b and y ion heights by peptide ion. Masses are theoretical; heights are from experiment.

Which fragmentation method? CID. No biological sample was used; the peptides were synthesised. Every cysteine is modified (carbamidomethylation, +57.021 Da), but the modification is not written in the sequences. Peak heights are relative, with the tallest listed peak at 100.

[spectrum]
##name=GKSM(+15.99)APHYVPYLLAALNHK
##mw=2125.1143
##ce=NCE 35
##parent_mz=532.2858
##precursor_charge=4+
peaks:
[680.84,100] <b(12)++>
[647.67,84] <y(17)+++>
[624.30,44] <b(11)++>
[653.37,35] <y(6)+>
[737.38,31] <b(13)++>
[582.34,24] <y(5)+>
[511.30,20] <y(4)+>
[494.24,15] <b(9)++>
[513.62,13] <y(13)+++>
[515.60,13] <b(14)+++>
[766.46,11] <y(7)+>
[327.19,9] <y(6)++>
[772.90,8] <b(14)++>
[383.73,7] <y(7)++>
[398.21,7] <y(3)+>
[491.92,7] <b(13)+++>
[614.99,7] <b(17)+++>
[570.33,6] <y(10)++>
[690.37,6] <y(18)+++>
[701.40,6] <y(12)++>
[618.66,5] <y(16)+++>
[619.87,5] <y(11)++>
[808.42,5] <b(15)++>
[291.67,4] <y(5)++>
[454.23,4] <b(12)+++>
[588.28,4] <b(6)+>
[987.47,4] <b(9)+>
[186.12,3] <b(2)+>
[440.27,3] <y(8)++>
[444.71,3] <b(8)++>
[467.93,3] <y(12)+++>
[542.77,3] <b(10)++>
[569.65,3] <y(15)+++>
[660.68,3] <b(18)+++>
[725.34,3] <b(7)+>
[818.45,3] <y(14)++>
[256.15,2] <y(4)++>
[363.17,2] <b(7)++>
[420.19,2] <b(4)+>
[769.93,2] <y(13)++>
[284.17,1] <y(2)+>
[380.56,1] <y(10)+++>
[416.53,1] <b(11)+++>
[491.23,1] <b(5)+>
[539.28,1] <b(15)+++>
[545.97,1] <y(14)+++>
[576.98,1] <b(16)+++>
[864.96,1] <b(16)++>
[921.98,1] <b(17)++>

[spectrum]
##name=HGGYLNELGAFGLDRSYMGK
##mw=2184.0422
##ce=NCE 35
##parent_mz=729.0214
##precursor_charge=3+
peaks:
[1024.50,100] <y(19)++>
[995.99,72] <y(18)++>
[991.46,32] <b(18)++>
[1019.98,24] <b(19)++>
[885.95,22] <y(16)++>
[722.85,21] <b(14)++>
[1026.50,21] <y(9)+>
[925.94,19] <b(17)++>
[967.48,18] <y(17)++>
[707.86,16] <y(13)++>
[771.34,15] <b(7)+>
[1012.48,15] <b(10)+>
[829.40,14] <y(15)++>
[772.38,13] <y(14)++>
[371.19,12] <y(6)++>
[856.40,12] <y(7)+>
[1173.57,12] <y(10)+>
[941.45,11] <b(9)+>
[642.30,10] <b(6)+>
[1301.63,10] <y(12)+>
[528.26,8] <b(5)+>
[587.29,8] <y(10)++>
[651.32,8] <y(12)++>
[498.24,7] <y(4)+>
[513.76,7] <y(9)++>
[741.37,7] <y(6)+>
[800.90,7] <b(15)++>
[969.48,7] <y(8)+>
[415.17,6] <b(4)+>
[622.81,6] <y(11)++>
[884.43,6] <b(8)+>
[844.41,5] <b(16)++>
[1444.69,5] <b(14)+>
[335.17,4] <y(3)+>
[471.23,4] <b(9)++>
[485.24,4] <y(8)++>
[585.27,4] <y(5)+>
[608.79,4] <b(12)++>
[665.33,4] <b(13)++>
[386.17,3] <b(7)++>
[580.28,3] <b(11)++>
[1216.57,3] <b(12)+>
[252.11,2] <b(3)+>
[428.70,2] <y(7)++>
[442.72,2] <b(8)++>
[506.75,2] <b(10)++>
[1159.55,2] <b(11)+>
[1244.61,2] <y(11)+>
[1414.71,1] <y(13)+>

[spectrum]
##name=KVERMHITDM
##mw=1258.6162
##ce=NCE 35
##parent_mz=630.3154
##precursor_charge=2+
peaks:
[555.79,100] <b(9)++>
[498.28,42] <b(8)++>
[894.50,40] <b(7)+>
[447.75,35] <b(7)++>
[781.41,30] <b(6)+>
[566.27,15] <y(9)++>
[1032.46,12] <y(8)+>
[616.28,10] <y(5)+>
[1131.53,10] <y(9)+>
[391.21,9] <b(6)++>
[366.13,7] <y(3)+>
[644.35,7] <b(5)+>
[903.42,7] <y(7)+>
[265.09,6] <y(2)+>
[479.22,6] <y(4)+>
[513.31,6] <b(4)+>
[747.32,4] <y(6)+>
[357.21,2] <b(3)+>
[516.73,2] <y(8)++>

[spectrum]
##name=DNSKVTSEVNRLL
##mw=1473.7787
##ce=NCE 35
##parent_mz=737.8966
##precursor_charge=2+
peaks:
[672.35,100] <b(12)++>
[931.52,99] <y(8)+>
[1030.59,57] <y(9)+>
[680.38,51] <y(12)++>
[614.40,31] <y(5)+>
[615.81,29] <b(11)++>
[830.47,28] <y(7)+>
[623.36,24] <y(11)++>
[544.27,23] <b(5)+>
[515.33,18] <y(4)+>
[645.32,12] <b(6)+>
[579.85,10] <y(10)++>
[743.44,7] <y(6)+>
[445.20,6] <b(4)+>
[317.11,4] <b(3)+>
[401.29,4] <y(3)+>
[861.39,4] <b(8)+>
[960.46,4] <b(9)+>
[1230.61,4] <b(11)+>
[230.08,3] <b(2)+>
[245.19,2] <y(2)+>
[537.76,2] <b(10)++>
[1074.51,2] <b(10)+>
[1158.68,2] <y(10)+>
[1245.72,2] <y(11)+>

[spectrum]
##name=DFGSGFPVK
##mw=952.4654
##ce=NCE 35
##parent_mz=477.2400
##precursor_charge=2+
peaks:
[691.38,100] <y(7)+>
[263.10,34] <b(2)+>
[547.32,15] <y(5)+>
[343.23,14] <y(3)+>
[634.36,10] <y(6)+>
[407.16,8] <b(4)+>
[611.25,8] <b(6)+>
[320.12,5] <b(3)+>
[807.37,5] <b(8)+>
[490.30,4] <y(4)+>
[419.73,3] <y(8)++>
[147.11,2] <y(1)+>
[464.18,2] <b(5)+>

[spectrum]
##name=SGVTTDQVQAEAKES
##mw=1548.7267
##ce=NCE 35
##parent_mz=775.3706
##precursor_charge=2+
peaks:
[722.85,100] <b(14)++>
[634.30,38] <y(6)+>
[1116.52,38] <b(11)+>
[1187.55,36] <b(12)+>
[434.22,27] <y(4)+>
[916.44,27] <b(9)+>
[563.27,20] <y(5)+>
[653.81,20] <y(12)++>
[987.47,20] <b(10)+>
[1104.52,19] <y(10)+>
[762.36,18] <y(7)+>
[1205.56,16] <y(11)+>
[363.19,15] <y(3)+>
[788.38,15] <b(8)+>
[989.49,14] <y(9)+>
[1315.65,13] <b(13)+>
[861.43,12] <y(8)+>
[1306.61,11] <y(12)+>
[561.25,7] <b(6)+>
[658.33,7] <b(13)++>
[689.31,7] <b(7)+>
[345.18,6] <b(4)+>
[703.34,5] <y(13)++>
[731.85,5] <y(14)++>
[446.22,3] <b(5)+>
[244.13,2] <b(3)+>
[552.76,2] <y(10)++>
[603.29,2] <y(11)++>
[235.09,1] <y(2)+>

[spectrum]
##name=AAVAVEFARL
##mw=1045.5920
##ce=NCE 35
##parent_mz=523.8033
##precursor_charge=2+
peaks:
[458.26,100] <b(9)++>
[635.35,24] <y(5)+>
[506.31,23] <y(4)+>
[412.26,14] <b(5)+>
[452.77,14] <y(8)++>
[734.42,13] <y(6)+>
[915.50,13] <b(9)+>
[805.46,12] <y(7)+>
[313.19,10] <b(4)+>
[288.20,8] <y(2)+>
[541.30,8] <b(6)+>
[759.40,7] <b(8)+>
[242.15,6] <b(3)+>
[359.24,6] <y(3)+>
[688.37,5] <b(7)+>
[488.28,4] <y(9)++>
[904.53,3] <y(8)+>
[367.71,2] <y(6)++>

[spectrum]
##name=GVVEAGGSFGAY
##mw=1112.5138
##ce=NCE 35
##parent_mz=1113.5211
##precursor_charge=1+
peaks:
[932.45,100] <b(11)+>
[804.39,30] <b(9)+>
[729.32,25] <y(8)+>
[658.28,20] <y(7)+>
[861.41,19] <b(10)+>
[858.36,16] <y(9)+>
[657.32,15] <b(8)+>
[957.43,12] <y(10)+>
[570.29,10] <b(7)+>
[513.27,9] <b(6)+>
[601.26,8] <y(6)+>
[385.21,4] <b(4)+>
[456.25,4] <b(5)+>
[457.21,4] <y(4)+>
[544.24,2] <y(5)+>

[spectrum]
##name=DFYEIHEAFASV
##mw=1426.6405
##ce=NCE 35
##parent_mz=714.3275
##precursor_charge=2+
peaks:
[655.79,100] <b(11)++>
[1223.54,93] <b(10)+>
[1152.50,49] <b(9)+>
[656.81,45] <y(11)++>
[1005.43,40] <b(8)+>
[612.27,36] <b(10)++>
[760.36,16] <y(7)+>
[583.28,14] <y(10)++>
[668.29,14] <b(5)+>
[423.22,10] <y(4)+>
[276.16,9] <y(3)+>
[576.75,9] <b(9)++>
[1165.55,9] <y(10)+>
[873.45,8] <y(8)+>
[555.21,7] <b(4)+>
[623.30,7] <y(6)+>
[205.12,6] <y(2)+>
[805.35,6] <b(6)+>
[1002.49,6] <y(9)+>
[934.39,5] <b(7)+>
[1310.57,4] <b(11)+>
[426.17,3] <b(3)+>
[263.10,2] <b(2)+>
[494.26,2] <y(5)+>
[503.22,1] <b(8)++>

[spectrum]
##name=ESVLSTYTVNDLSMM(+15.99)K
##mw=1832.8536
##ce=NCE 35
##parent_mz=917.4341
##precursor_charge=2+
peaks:
[1054.49,100] <y(9)+>
[854.37,95] <y(7)+>
[1217.55,67] <y(10)+>
[512.22,53] <y(4)+>
[1405.63,45] <y(12)+>
[1318.60,43] <y(11)+>
[953.44,36] <y(8)+>
[740.33,20] <y(6)+>
[881.43,18] <b(8)+>
[625.30,15] <y(5)+>
[425.19,14] <y(3)+>
[759.86,14] <y(13)++>
[1322.65,13] <b(12)+>
[429.23,12] <b(4)+>
[809.40,12] <y(14)++>
[703.32,11] <y(12)++>
[780.38,11] <b(7)+>
[1209.56,9] <b(11)+>
[1687.76,9] <b(15)+>
[316.15,8] <b(3)+>
[516.27,8] <b(5)+>
[617.31,8] <b(6)+>
[980.49,8] <b(9)+>
[1518.72,8] <y(13)+>
[294.15,6] <y(2)+>
[527.75,4] <y(9)++>
[852.91,4] <y(15)++>
[1094.54,4] <b(10)+>
[1409.68,4] <b(13)+>
[609.28,3] <y(10)++>
[659.80,3] <y(11)++>
[1540.72,2] <b(14)+>

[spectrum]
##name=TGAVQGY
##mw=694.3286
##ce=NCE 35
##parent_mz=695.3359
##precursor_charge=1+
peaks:
[457.24,100] <b(5)+>
[367.16,81] <y(3)+>
[514.26,47] <b(6)+>
[329.18,34] <b(4)+>
[466.23,22] <y(4)+>
[230.11,18] <b(3)+>
[537.27,10] <y(5)+>
[239.10,1] <y(2)+>
[594.29,1] <y(6)+>

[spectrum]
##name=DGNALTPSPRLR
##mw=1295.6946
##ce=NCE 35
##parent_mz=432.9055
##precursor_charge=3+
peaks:
[413.75,100] <y(7)++>
[470.29,92] <y(8)++>
[505.81,69] <y(9)++>
[471.22,64] <b(5)+>
[363.22,39] <y(6)++>
[358.14,26] <b(4)+>
[562.83,25] <y(10)++>
[287.10,15] <b(3)+>
[541.36,6] <y(4)+>
[173.06,4] <b(2)+>
[572.27,3] <b(6)+>
[144.61,2] <y(2)++>
[288.20,2] <y(2)+>
[314.70,2] <y(5)++>
[591.34,2] <y(11)++>